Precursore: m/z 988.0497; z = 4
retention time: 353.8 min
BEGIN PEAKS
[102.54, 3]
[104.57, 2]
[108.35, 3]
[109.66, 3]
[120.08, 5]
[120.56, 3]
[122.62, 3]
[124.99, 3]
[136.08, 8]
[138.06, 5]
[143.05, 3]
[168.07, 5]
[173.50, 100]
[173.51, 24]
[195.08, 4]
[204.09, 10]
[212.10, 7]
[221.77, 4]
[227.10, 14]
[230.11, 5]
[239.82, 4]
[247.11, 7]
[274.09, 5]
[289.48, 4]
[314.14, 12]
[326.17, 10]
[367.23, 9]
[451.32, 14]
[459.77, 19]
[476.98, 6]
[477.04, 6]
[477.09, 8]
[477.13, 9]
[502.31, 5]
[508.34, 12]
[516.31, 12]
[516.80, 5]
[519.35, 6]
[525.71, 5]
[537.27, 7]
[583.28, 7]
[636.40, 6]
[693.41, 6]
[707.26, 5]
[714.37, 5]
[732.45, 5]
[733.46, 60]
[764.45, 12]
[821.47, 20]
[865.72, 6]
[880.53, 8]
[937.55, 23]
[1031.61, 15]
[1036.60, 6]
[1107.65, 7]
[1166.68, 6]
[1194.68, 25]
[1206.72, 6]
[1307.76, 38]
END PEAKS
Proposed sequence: [+304.2071]-TISSAGPLYLPESSSLLSPNPEVVVAVGFPGAGK[+304.2071] (high)
PTMs: a TMTpro tag on the N-terminus and a TMTpro tag on K34 | Theoretical neutral mass: 3948.1745 Da | Explained intensity: 52% | From protein: Bifunctional polynucleotide phosphatase/kinase (Pnkp, Q9JLV6) | Protein positions: 344-377 | Species: Mus musculus | Neutral mass: 3948.170 Da
Ions assigned: 733.46: y5, 1307.76: b10, 1194.68: b9, 937.55: y7, 821.47: b6, 1031.61: b8, 227.10: PE internal, 451.32: y1, 764.45: b5, 508.34: y2, 314.14: PES internal, 326.17: PEV internal, 367.23: y5^2, 880.53: y6, 136.08: imm Y, 1107.65: y9, 212.10: PN internal, 537.27: PNPEV internal, 1206.72: y10, 1166.68: a9, 693.41: b4, 519.35: b2, 636.40: y4, 120.08: imm F

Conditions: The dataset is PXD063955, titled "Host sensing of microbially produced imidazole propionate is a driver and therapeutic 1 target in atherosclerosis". The analysed material came from Mus musculus. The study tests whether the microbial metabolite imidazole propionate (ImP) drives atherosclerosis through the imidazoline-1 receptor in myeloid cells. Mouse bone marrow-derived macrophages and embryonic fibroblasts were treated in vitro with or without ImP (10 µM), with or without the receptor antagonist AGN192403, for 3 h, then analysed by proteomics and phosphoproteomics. Digest: trypsin. Measured on Orbitrap Fusion (HCD).